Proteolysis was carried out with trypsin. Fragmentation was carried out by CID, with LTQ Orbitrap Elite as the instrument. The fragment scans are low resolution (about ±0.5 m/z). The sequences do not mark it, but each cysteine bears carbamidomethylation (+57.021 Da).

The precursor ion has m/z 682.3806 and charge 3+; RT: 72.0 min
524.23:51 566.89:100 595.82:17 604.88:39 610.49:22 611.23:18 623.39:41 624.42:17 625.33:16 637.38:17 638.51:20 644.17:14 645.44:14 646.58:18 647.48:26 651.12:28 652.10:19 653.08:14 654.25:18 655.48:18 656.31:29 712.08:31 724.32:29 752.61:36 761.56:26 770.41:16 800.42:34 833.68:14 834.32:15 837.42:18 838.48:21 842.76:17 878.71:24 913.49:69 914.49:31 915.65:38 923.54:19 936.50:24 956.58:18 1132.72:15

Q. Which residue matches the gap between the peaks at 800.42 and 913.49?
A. The gap is 113.07, which matches leucine or isoleucine (L/I), residue mass 113.08.

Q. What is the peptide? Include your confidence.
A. {"TADKGDVIIPVVITVYADR": 0.99}

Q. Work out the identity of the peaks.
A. 524.23 [y4], 724.32 [y6], 837.42 [y7], 936.50 [y8], 1132.72 [y10], 566.89 [y10(2+)], 800.42 [b8], 913.49 [b9], 604.88 [b12(2+)], 712.08 [b14(2+)], 761.56 [b15(2+)], 878.71 [b17(2+)], 595.82 [b12-H2O(2+)], 752.61 [b15-H2O(2+)], 623.39 [y5 or y11(2+)], 914.49 [b9+i]

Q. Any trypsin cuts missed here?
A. 1: after K4.

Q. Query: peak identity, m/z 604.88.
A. m/z 604.88 is labelled b12(2+), which refers to the first 12 residues (TADKGDVIIPVV), charge 2+.